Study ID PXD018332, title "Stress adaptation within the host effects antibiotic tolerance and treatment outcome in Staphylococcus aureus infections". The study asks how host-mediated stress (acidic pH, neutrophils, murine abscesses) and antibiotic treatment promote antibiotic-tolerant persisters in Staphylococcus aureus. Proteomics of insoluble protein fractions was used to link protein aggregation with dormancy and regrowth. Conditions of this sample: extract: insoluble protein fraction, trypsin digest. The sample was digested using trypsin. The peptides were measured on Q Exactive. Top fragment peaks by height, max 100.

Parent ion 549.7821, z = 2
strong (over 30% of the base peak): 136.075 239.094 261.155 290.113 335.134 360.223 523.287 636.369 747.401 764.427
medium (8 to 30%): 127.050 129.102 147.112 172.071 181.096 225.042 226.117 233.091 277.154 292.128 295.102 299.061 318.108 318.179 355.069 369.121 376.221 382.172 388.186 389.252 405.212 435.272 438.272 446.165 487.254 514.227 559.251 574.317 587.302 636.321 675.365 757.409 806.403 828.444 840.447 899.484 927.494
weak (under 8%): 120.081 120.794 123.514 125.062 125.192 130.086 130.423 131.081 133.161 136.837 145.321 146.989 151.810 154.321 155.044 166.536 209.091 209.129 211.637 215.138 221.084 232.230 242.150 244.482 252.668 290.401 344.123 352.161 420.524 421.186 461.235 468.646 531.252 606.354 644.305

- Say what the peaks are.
  129.102 (y1-H2O); 130.086 (y1-NH3); 136.075 (imm Y); 147.112 (y1); 155.044 (b2-NH3); 172.071 (b2); 242.150 (internal-QI); 261.155 (y2); 277.154 (internal-IY); 292.128 (internal-YQ); 318.108 (b3-NH3); 335.134 (b3); 360.223 (y3); 376.221 (internal-IYV); 405.212 (internal-YQI); 446.165 (b4-NH3); 523.287 (y4); 559.251 (b5-NH3); 636.369 (y5); 747.401 (y6-NH3); 764.427 (y6); 927.494 (y7)

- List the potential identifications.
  {"GNYQIYVNK": "high, 99%"}

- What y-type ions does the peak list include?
  y1, y2, y3, y4, y5, y6 and y7.

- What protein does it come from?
  Exodeoxyribonuclease 7 large subunit (xseA, P67449), residues 90 to 98.